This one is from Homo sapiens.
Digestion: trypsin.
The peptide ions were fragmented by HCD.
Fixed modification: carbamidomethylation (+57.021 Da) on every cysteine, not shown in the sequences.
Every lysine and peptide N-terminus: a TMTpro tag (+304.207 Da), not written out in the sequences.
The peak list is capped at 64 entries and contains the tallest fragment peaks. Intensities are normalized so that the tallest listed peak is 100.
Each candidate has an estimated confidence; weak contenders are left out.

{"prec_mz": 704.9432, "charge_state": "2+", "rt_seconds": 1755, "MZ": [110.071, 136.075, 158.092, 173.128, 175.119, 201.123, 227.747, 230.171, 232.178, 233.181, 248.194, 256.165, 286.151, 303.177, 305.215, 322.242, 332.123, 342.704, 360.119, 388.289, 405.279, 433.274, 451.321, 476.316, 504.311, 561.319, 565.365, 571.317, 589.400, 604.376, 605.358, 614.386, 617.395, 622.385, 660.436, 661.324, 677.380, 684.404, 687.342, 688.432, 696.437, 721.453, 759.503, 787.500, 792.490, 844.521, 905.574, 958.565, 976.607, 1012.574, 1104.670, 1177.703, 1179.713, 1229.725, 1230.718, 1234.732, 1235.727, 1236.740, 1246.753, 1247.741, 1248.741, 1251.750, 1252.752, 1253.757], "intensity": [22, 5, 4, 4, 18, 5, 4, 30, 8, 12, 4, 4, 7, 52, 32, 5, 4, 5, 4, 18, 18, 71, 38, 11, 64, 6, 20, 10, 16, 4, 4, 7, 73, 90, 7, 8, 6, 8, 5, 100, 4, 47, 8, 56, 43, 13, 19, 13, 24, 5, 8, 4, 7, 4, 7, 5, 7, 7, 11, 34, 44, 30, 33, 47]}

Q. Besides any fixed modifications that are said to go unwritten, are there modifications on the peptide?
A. No reportable modification.

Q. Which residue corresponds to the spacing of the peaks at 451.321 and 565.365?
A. Subtraction gives 114.044, which matches the residue mass of asparagine (N) (114.043).

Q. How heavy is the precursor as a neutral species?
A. It comes to 1407.872 Da, via (m/z − 1.00728) × 2.

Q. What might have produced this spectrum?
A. QALAVGNK - 99%

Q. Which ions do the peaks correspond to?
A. y1 at 451.321 | y2 at 565.365 | y3 at 622.385 | y4 at 721.453 | y5 at 792.490 | y6 at 905.574 | y7 at 976.607 | b1 at 433.274 | b2 at 504.311 | b3 at 617.395 | b4 at 688.432 | b5 at 787.500 | b6 at 844.521 | b7 at 958.565 | y3-18 at 604.376 | y3-17 at 605.358 | a1 at 405.279 | a2 at 476.316 | a3 at 589.400 | a4 at 660.436 | a5 at 759.503 | int. ALA at 256.165 | whole tag at 305.215

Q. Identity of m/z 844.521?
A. The signal at m/z 844.521 is annotated b6: the first 6 residues (QALAVG), charge 1+.

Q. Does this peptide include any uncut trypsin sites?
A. Zero.